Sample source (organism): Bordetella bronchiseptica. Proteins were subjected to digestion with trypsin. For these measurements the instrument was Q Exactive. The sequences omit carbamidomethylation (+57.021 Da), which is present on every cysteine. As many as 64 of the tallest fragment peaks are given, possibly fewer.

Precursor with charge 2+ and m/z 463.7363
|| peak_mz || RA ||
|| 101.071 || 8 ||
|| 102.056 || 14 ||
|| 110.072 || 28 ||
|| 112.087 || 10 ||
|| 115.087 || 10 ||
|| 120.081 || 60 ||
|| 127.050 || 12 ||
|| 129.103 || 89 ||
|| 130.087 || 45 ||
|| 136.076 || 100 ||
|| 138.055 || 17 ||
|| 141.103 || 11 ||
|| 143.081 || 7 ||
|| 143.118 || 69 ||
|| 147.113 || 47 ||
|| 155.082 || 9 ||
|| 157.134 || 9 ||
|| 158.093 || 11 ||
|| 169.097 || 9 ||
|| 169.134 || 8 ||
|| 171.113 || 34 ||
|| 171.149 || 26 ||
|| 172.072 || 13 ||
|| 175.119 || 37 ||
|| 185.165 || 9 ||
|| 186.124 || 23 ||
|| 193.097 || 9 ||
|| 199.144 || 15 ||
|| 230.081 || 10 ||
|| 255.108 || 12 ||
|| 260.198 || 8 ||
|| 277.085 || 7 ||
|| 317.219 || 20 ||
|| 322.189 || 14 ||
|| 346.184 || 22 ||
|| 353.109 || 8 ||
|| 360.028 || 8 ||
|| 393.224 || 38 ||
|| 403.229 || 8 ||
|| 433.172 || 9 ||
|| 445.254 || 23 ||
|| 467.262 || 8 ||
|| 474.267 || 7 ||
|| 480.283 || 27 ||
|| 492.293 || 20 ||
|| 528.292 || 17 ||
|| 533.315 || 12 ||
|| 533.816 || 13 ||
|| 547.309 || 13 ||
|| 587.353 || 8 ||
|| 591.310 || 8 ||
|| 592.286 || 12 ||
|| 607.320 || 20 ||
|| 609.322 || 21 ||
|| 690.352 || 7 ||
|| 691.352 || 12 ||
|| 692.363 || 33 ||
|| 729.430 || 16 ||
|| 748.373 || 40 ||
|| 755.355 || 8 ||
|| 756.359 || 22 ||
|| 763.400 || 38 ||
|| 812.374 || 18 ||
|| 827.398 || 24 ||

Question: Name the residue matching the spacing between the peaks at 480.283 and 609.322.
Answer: Between the peaks lies a gap of 129.039, matching glutamate (E), for which the residue mass is 129.043.

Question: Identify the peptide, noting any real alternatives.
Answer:
1. VAM[Oxidation]EYGIK (99%)

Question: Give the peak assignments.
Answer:
147.11  y(1)
260.20  y(2)
317.22  y(3)
480.28  y(4)
609.32  y(5)
756.36  y(6)
827.40  y(7)
171.11  b(2)
129.10  y(1)-H2O
130.09  y(1)-NH3
591.31  y(5)-H2O
692.36  y(6)-CH4SO
763.40  y(7)-CH4SO
143.12  a(2)
102.06  imm(E)
136.08  imm(Y)

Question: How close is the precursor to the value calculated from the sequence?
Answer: m/z calculated: 463.7362. Resulting error: +0.2 ppm.

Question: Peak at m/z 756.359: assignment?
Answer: The peak at m/z 756.359 comes from y(6), that is, the last 6 residues (MEYGIK), charge 1+.

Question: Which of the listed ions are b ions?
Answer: b2.

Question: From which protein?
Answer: Small ribosomal subunit protein uS11 (rpsK, Q7WR99), residues 77 to 84.